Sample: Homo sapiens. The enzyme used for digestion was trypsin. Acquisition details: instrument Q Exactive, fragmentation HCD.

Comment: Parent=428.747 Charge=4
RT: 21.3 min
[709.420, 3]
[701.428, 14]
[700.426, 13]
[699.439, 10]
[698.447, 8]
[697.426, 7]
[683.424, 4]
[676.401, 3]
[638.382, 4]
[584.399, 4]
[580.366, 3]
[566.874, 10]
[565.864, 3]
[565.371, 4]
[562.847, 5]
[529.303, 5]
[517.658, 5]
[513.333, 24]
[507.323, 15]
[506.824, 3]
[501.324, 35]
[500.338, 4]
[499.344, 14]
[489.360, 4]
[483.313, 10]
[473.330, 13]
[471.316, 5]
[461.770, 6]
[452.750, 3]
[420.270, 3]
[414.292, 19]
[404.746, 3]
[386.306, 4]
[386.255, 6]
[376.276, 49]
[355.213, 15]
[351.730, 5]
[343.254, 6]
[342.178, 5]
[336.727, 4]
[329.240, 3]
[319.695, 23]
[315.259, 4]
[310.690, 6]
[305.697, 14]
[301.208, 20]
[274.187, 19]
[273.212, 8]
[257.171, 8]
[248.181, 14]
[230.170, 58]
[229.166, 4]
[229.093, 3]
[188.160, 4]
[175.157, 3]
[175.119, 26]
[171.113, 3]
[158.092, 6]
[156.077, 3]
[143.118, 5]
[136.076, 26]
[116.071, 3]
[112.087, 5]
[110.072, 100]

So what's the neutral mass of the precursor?
1710.959 Da, the result of (m/z minus 1.00728) times 4.

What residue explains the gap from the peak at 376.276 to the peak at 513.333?
The spacing comes out at 137.057. That corresponds to histidine (H), residue mass 137.059.

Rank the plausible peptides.
[TMT6plex]-ALSHAVNNYHK[TMT6plex]
Estimated probability: 99%

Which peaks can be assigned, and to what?
110.072: Imm-H | 136.076: Imm-Y | 143.118: int AV-CO | 171.113: int AV | 229.093: int NN | 230.170: whole tag | 257.171: y2^2+ | 273.212: a1 | 301.208: b1 | 310.690: b4-H2O^2+ | 319.695: b4^2+ | 355.213: b5^2+ | 376.276: y1 | 404.746: b6^2+ | 414.292: b2 | 452.750: y5^2+ | 461.770: b7^2+ | 473.330: a3 | 483.313: b3-H2O | 501.324: b3 | 513.333: y2 | 638.382: b4 | 676.401: y3 | 709.420: b5

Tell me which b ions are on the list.
b1, b2, b3, b4, b5, b6 and b7.